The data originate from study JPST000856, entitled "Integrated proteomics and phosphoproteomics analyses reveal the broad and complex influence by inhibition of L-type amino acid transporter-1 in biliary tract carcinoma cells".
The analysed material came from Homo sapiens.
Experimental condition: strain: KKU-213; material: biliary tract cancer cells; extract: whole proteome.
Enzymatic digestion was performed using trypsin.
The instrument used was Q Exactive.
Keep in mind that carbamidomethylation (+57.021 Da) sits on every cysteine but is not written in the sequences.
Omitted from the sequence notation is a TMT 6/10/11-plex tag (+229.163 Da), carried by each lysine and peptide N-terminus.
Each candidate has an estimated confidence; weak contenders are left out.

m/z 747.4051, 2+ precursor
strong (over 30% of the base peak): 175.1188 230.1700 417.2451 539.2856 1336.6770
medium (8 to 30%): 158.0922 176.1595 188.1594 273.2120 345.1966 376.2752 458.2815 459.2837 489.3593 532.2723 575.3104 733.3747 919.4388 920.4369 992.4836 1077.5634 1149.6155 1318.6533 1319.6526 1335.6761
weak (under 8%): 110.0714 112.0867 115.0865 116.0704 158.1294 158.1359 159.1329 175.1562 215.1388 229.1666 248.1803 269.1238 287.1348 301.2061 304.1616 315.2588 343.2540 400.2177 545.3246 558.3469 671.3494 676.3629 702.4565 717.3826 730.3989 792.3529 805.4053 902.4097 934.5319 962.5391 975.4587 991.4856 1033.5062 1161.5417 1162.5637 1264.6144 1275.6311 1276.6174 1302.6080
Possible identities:
- DKMEDIER 0.99
PTMs: only the fixed ones | Chemical formula: C57[13C]8H110N14[15N]2O21S | Monoisotopic mass: 1492.7961 Da | Residues the ladder does not order: M3-E4
Ion assignments: {"imm. R-NH3": 112.0867, "y1-NH3+": 158.0922, "y1+": 175.1188, "intact tag": 230.1700, "y2-NH3+": 287.1348, "y2+": 304.1616, "b1+": 345.1966, "y3-NH3+": 400.2177, "y3+": 417.2451, "y4+": 532.2723, "b5++": 539.2856, "y7++": 575.3104, "b2+": 702.4565, "KMED internal": 733.3747, "y6+": 792.3529, "b4+": 962.5391, "b5+": 1077.5634, "y7+": 1149.6155}